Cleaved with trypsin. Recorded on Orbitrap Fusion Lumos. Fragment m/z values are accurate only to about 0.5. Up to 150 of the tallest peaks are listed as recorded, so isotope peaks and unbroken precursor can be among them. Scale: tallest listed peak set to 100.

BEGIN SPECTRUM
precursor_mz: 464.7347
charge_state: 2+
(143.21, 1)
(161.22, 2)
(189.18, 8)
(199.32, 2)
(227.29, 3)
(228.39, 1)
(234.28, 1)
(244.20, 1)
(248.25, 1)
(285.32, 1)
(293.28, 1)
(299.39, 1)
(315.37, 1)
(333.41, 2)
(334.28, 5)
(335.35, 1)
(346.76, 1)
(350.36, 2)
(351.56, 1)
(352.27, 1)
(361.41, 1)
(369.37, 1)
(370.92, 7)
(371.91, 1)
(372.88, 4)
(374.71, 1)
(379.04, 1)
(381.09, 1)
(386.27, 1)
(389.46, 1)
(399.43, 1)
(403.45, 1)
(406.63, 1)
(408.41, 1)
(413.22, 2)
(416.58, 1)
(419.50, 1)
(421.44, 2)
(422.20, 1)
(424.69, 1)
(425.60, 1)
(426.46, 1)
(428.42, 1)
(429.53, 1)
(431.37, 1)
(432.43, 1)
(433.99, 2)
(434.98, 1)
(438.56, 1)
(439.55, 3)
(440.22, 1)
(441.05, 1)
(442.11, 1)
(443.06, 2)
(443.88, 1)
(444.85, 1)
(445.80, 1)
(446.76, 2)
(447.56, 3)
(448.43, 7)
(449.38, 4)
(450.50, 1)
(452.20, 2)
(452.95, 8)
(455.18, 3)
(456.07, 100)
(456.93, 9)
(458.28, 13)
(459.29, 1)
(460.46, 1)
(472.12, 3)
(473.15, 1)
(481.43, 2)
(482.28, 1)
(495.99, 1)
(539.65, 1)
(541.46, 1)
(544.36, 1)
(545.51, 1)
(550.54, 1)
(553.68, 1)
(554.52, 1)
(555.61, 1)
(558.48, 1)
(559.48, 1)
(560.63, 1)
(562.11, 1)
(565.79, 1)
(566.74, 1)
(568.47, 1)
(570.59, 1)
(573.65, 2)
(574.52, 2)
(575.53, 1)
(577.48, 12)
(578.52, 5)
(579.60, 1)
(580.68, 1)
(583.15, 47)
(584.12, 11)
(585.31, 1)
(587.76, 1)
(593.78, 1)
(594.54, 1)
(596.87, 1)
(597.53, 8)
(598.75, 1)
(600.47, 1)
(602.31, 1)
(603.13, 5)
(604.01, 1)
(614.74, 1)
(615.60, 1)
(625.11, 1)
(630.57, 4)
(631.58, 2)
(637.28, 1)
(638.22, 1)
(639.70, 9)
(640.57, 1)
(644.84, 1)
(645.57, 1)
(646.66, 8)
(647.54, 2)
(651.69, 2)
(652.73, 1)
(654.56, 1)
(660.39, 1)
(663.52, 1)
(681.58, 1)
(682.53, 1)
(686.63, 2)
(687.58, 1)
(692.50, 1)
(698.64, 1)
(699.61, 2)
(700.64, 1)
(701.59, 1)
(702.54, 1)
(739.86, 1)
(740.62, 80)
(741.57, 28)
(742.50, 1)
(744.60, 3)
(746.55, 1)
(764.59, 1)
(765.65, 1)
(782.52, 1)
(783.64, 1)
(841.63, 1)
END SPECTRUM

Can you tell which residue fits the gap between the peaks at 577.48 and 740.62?
A gap of 163.14 fits tyrosine (Y), residue mass 163.06.

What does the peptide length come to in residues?
A total of 8 residues.

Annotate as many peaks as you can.
  448.43 y4
  577.48 y5 +E
  740.62 y6 +Y
  370.92 y6^2
  421.44 y7^2 +T
  189.18 b2 +ST
  334.28 b3-18
  161.22 a2
  456.07 parent-18^2
  578.52 y5 isotope
  741.57 y6 isotope

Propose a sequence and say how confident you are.
STYESITK
Match probability: 0.99

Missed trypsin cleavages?
None present.

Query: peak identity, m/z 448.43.
Peak m/z 448.43 -> y4: the last 4 residues (SITK), charge 1+.